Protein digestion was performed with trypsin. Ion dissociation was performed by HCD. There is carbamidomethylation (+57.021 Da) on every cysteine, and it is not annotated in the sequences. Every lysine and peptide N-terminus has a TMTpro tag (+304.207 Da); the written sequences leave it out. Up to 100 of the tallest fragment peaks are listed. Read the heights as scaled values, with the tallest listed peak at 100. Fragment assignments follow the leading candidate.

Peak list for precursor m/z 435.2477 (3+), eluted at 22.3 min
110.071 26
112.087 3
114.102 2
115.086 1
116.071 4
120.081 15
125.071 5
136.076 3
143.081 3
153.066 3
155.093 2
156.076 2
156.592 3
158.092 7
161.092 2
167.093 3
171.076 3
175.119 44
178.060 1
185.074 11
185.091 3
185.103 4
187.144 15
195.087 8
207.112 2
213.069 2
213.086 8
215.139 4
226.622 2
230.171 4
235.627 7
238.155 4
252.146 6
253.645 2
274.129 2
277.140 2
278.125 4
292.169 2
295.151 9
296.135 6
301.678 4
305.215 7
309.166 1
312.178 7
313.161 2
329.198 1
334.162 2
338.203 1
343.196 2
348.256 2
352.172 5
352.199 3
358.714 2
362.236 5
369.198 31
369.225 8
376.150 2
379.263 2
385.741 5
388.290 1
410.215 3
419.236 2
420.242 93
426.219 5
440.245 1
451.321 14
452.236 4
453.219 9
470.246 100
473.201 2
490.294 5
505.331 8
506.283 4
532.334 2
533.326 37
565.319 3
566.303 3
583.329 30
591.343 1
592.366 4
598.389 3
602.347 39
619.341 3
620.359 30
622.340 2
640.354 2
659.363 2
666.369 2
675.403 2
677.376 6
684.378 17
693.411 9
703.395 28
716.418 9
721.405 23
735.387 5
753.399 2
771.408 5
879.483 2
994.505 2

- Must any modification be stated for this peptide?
  No, none.

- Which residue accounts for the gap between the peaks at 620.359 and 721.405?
  Gap 101.046: threonine (T), residue mass 101.048.

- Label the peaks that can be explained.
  [(175.119, "y1 +R"), (312.178, "y2 +H"), (156.592, "y2(2+)"), (369.198, "y3 +G"), (185.103, "y3(2+)"), (470.246, "y4 +T"), (235.627, "y4(2+)"), (583.329, "y5 +I"), (292.169, "y5(2+)"), (684.378, "y6 +T"), (771.408, "y7 +S"), (420.242, "b1 +D"), (533.326, "b2 +I"), (620.359, "b3 +S"), (721.405, "b4 +T"), (158.092, "y1-NH3"), (295.151, "y2-NH3"), (352.172, "y3-NH3"), (452.236, "y4-H2O"), (453.219, "y4-NH3"), (226.622, "y4-H2O(2+)"), (566.303, "y5-NH3"), (666.369, "y6-H2O"), (753.399, "y7-H2O"), (602.347, "b3-H2O"), (703.395, "b4-H2O"), (505.331, "a2"), (592.366, "a3"), (693.411, "a4"), (167.093, "int. GH-CO"), (187.144, "int. TI-CO"), (195.087, "int. GH"), (215.139, "int. TI"), (278.125, "int. TGH-H2O"), (296.135, "int. TGH"), (110.071, "immonium H"), (112.087, "immonium R-NH3"), (305.215, "cleaved tag")]

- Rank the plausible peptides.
  DISTITGHR
Assignment confidence: very strong

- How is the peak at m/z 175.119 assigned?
  For m/z 175.119, the assignment is y1: the last residue (R), charge 1+.

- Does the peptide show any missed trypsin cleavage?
  No.

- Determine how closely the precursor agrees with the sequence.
  Calculated m/z: 435.2478; error: -0.3 ppm.

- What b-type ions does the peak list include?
  b1, b2, b3 and b4.